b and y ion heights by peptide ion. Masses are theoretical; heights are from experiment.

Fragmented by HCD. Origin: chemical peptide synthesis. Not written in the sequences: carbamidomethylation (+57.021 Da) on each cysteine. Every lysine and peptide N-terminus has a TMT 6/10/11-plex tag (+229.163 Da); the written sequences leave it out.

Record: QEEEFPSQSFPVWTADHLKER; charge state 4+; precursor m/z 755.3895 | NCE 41
mass=120.081, height=68 <imm(F)>
mass=175.119, height=15 <y1>
mass=304.162, height=2 <y2>
mass=331.213, height=1 <y3++>
mass=358.229, height=15 <b1>
mass=456.285, height=44 <y5++>
mass=487.271, height=20 <b2>
mass=513.798, height=2 <y6++>
mass=549.317, height=6 <y7++>
mass=599.841, height=12 <y8++>
mass=616.314, height=36 <b3>
mass=661.419, height=4 <y3>
mass=692.880, height=30 <y9++>
mass=742.415, height=10 <y10++>
mass=745.357, height=100 <b4>
mass=774.503, height=3 <y4>
mass=790.941, height=41 <y11++>
mass=892.425, height=57 <b5>
mass=907.991, height=3 <y13++>
mass=911.562, height=21 <y5>
mass=972.020, height=1 <y14++>
mass=1015.536, height=2 <y15++>
mass=1026.589, height=4 <y6>
mass=1076.510, height=4 <b7>
mass=1097.626, height=6 <y7>
mass=1198.674, height=7 <y8>
mass=1384.753, height=6 <y9>
mass=1483.822, height=1 <y10>
mass=1580.875, height=3 <y11>

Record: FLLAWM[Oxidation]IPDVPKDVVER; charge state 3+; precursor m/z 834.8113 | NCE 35
mass=175.119, height=27 <y1>
mass=304.162, height=2 <y2>
mass=377.239, height=36 <b1>
mass=403.230, height=3 <y3>
mass=490.323, height=43 <b2>
mass=502.298, height=37 <y4>
mass=536.322, height=22 <y7++>
mass=585.856, height=100 <y8++>
mass=603.407, height=41 <b3>
mass=617.325, height=3 <y5>
mass=643.369, height=2 <y9++>
mass=674.444, height=72 <b4>
mass=691.896, height=52 <y10++>
mass=748.438, height=9 <y11++>
mass=821.955, height=2 <y12++>
mass=860.523, height=38 <b5>
mass=914.995, height=3 <y13++>
mass=943.554, height=31 <b12++>
mass=950.514, height=3 <y14++>
mass=974.583, height=3 <y6>
mass=1001.068, height=4 <b13++>
mass=1007.056, height=10 <y15++>
mass=1007.559, height=26 <b6>
mass=1063.598, height=3 <y16++>
mass=1071.636, height=25 <y7>
mass=1120.643, height=8 <b7>
mass=1164.657, height=4 <b16++>
mass=1170.704, height=19 <y8>
mass=1285.731, height=6 <y9>
mass=1332.722, height=5 <b9>
mass=1382.784, height=59 <y10>
mass=1495.868, height=5 <y11>

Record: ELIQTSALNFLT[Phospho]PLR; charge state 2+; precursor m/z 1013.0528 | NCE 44
mass=175.119, height=48 <y1>
mass=288.203, height=3 <y2>
mass=359.213, height=100 <b1>
mass=385.256, height=64 <y3>
mass=472.297, height=75 <b2>
mass=585.381, height=39 <b3>
mass=713.440, height=24 <b4>
mass=814.487, height=9 <b5>
mass=972.556, height=11 <b7>
mass=1085.640, height=4 <b8>
mass=1199.683, height=3 <b9>

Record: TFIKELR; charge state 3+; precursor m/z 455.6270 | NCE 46
mass=175.119, height=100 <y1>
mass=288.203, height=77 <y2>
mass=331.218, height=41 <b1>
mass=417.246, height=6 <y3>
mass=474.818, height=17 <b4++>
mass=478.286, height=59 <b2>
mass=517.832, height=3 <y6++>
mass=539.339, height=7 <b5++>
mass=591.370, height=25 <b3>
mass=774.503, height=3 <y4>

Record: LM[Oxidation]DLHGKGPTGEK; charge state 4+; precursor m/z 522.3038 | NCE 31
mass=343.254, height=2 <b1>
mass=376.276, height=6 <y1>
mass=380.724, height=4 <y5++>
mass=411.252, height=2 <y8+++>
mass=423.918, height=5 <b7+++>
mass=428.233, height=9 <b5++>
mass=442.925, height=8 <b8+++>
mass=456.744, height=2 <b6++>
mass=456.938, height=33 <y9+++>
mass=475.276, height=3 <b9+++>
mass=490.290, height=1 <b2>
mass=494.633, height=100 <y10+++>
mass=505.318, height=3 <y2>
mass=508.958, height=2 <b10+++>
mass=562.340, height=11 <y3>
mass=570.980, height=2 <b12+++>
mass=587.863, height=11 <y7++>
mass=605.317, height=48 <b3>
mass=616.374, height=91 <y8++>
mass=635.373, height=1 <b7++>
mass=663.387, height=7 <y4>
mass=663.884, height=4 <b8++>
mass=684.904, height=14 <y9++>
mass=718.401, height=16 <b4>
mass=760.440, height=8 <y5>
mass=817.462, height=9 <y6>
mass=855.460, height=1 <b5>

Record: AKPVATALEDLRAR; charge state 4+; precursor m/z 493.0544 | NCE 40
mass=175.119, height=13 <y1>
mass=201.632, height=2 <y3++>
mass=246.156, height=8 <y2>
mass=258.174, height=100 <y4++>
mass=301.207, height=6 <b1>
mass=315.688, height=7 <y5++>
mass=329.736, height=14 <b2++>
mass=378.263, height=2 <b3++>
mass=402.257, height=1 <y3>
mass=427.797, height=16 <b4++>
mass=436.751, height=2 <y7++>
mass=463.315, height=20 <b5++>
mass=513.839, height=25 <b6++>
mass=515.341, height=6 <y4>
mass=522.793, height=2 <y9++>
mass=549.358, height=18 <b7++>
mass=557.003, height=2 <y13+++>
mass=558.312, height=3 <y10++>
mass=599.033, height=1 <b13+++>
mass=605.900, height=3 <b8++>
mass=607.846, height=1 <y11++>
mass=630.368, height=2 <y5>
mass=656.373, height=6 <y12++>
mass=658.465, height=2 <b2>
mass=670.421, height=2 <b9++>
mass=727.935, height=9 <b10++>
mass=759.411, height=2 <y6>
mass=872.495, height=2 <y7>
mass=925.624, height=1 <b5>
mass=943.532, height=1 <y8>
mass=1044.580, height=1 <y9>
mass=1115.617, height=2 <y10>
mass=1311.738, height=1 <y12>

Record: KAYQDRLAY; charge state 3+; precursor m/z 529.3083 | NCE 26
mass=182.081, height=10 <y1>
mass=253.118, height=4 <y2>
mass=294.218, height=7 <b1++>
mass=329.736, height=7 <b2++>
mass=411.268, height=7 <b3++>
mass=475.297, height=100 <b4++>
mass=522.303, height=20 <y4>
mass=532.811, height=40 <b5++>
mass=637.330, height=2 <y5>
mass=702.922, height=2 <b8++>
mass=765.389, height=3 <y6>
mass=928.452, height=2 <y7>
mass=999.489, height=4 <y8>

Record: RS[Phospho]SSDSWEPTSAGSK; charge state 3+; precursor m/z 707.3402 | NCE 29
mass=277.138, height=2 <b2++>
mass=376.276, height=21 <y1>
mass=390.227, height=2 <y6++>
mass=421.684, height=30 <b5++>
mass=438.753, height=42 <y7++>
mass=463.308, height=11 <y2>
mass=465.200, height=5 <b6++>
mass=503.274, height=1 <y8++>
mass=520.329, height=42 <y3>
mass=558.240, height=11 <b7++>
mass=591.366, height=25 <y4>
mass=622.761, height=100 <b8++>
mass=671.287, height=5 <b9++>
mass=678.398, height=31 <y5>
mass=721.811, height=4 <b10++>
mass=779.446, height=14 <y6>
mass=800.846, height=2 <b12++>
mass=829.356, height=2 <b13++>
mass=842.361, height=3 <b5>
mass=876.499, height=61 <y7>
mass=1005.541, height=5 <y8>
mass=1115.472, height=2 <b7>
mass=1244.515, height=10 <b8>
mass=1278.653, height=3 <y10>